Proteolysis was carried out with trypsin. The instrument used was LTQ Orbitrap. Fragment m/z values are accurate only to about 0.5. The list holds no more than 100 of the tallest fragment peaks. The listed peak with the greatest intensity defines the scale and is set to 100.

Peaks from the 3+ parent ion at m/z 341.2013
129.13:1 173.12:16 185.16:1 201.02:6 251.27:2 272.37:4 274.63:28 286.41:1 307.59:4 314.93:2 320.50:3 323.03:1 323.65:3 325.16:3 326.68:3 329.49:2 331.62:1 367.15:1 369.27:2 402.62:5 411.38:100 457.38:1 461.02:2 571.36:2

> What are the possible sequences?
TVHLNGKPR
Assignment confidence: 0.99

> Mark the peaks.
m/z 411.38: y7^2+
m/z 173.12: a2
m/z 272.37: y2
m/z 571.36: y5
m/z 461.02: y8^2+
m/z 457.38: y4

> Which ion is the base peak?
m/z: 411.38 | Ion: y7^2+ | Description: the last 7 residues (HLNGKPR), charge 2+